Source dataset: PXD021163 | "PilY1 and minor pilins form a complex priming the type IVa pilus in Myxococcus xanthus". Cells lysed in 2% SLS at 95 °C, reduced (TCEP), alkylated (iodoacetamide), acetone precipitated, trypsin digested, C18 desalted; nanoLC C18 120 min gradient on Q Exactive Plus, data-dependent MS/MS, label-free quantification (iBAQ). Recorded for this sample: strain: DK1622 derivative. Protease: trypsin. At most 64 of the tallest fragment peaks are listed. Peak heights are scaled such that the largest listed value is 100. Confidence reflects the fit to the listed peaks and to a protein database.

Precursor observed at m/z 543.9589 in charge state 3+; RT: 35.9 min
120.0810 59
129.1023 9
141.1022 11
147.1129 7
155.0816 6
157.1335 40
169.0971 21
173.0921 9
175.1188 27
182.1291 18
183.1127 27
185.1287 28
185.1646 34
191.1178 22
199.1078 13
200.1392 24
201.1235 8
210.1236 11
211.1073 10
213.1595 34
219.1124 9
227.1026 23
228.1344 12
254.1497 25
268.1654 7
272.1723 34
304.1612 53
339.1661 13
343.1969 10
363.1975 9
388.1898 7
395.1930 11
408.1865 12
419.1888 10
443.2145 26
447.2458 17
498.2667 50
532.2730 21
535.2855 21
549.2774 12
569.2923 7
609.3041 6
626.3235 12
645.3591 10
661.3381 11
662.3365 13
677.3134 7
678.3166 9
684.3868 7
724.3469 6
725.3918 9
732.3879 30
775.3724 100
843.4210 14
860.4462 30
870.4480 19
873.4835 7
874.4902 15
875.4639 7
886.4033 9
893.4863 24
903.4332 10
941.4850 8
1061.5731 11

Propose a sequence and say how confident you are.
ATVAPEPAPAVQPEPR - secure

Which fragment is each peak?
  175.1188 y1
  272.1723 y2
  498.2667 y4
  626.3235 y5
  725.3918 y6
  363.1975 y6^2
  893.4863 y8
  447.2458 y8^2
  1061.5731 y10
  173.0921 b2
  343.1969 b4
  569.2923 b6
  609.3041 y5-17
  155.0816 b2-18
  254.1497 b3-18
  268.1654 internal-VAP
  395.1930 internal-APEP

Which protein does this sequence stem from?
Vitamin B12-dependent ribonucleotide reductase (MXAN_2925, Q1D887), residues 726 to 741.

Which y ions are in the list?
y1, y2, y4, y5, y6, y8 and y10.

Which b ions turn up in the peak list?
b2, b4 and b6.

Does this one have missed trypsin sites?
Count: 0.